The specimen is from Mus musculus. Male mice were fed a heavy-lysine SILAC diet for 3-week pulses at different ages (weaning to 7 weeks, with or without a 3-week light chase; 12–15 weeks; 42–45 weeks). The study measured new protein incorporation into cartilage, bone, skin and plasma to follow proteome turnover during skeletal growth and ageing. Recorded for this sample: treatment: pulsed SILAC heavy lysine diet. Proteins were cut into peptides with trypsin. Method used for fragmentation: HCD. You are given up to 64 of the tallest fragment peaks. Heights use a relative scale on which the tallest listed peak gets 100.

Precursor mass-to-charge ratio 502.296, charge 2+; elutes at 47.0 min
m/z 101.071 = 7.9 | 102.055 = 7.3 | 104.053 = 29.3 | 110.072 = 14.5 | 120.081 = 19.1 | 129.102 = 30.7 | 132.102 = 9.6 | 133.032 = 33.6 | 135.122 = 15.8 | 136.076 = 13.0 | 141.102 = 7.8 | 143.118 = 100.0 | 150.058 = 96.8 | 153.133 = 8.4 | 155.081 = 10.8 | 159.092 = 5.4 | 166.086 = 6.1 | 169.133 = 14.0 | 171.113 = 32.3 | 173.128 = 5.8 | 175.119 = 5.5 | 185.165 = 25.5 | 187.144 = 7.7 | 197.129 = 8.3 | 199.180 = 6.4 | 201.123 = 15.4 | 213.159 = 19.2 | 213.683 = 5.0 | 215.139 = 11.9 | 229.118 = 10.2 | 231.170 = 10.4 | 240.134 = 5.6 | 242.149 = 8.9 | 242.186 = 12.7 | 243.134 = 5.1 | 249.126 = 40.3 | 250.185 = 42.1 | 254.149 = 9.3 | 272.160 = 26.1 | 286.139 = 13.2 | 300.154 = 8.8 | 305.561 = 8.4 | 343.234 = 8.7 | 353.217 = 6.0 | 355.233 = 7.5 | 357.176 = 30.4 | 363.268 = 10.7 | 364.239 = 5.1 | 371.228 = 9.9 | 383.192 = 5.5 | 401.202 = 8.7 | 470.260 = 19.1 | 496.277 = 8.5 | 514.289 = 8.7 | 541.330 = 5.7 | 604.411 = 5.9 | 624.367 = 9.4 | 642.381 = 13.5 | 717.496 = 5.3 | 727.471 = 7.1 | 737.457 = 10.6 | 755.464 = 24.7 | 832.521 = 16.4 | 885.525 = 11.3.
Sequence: LKTIEGIVM
Posterior probability: 0.98
Modified residues: none
Formula: C45H82N10O13S
Theoretical neutral mass: 1002.5784 Da
Share of listed intensity explained: 27%
Backbone bonds with an ion: 5 of 8
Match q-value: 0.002
Residues the ladder does not order: L1-K2, I4-G6
Identified fragments: {"y1": 150.058, "y2": 249.126, "Imm-M": 104.053, "b7": 755.464, "b6": 642.381, "b2": 242.186, "b7-H2O": 737.457, "b6-H2O": 624.367, "int(IEG)": 300.154, "b3": 343.234, "int(TIEG)": 401.202, "Imm-E": 102.055, "a7": 727.471}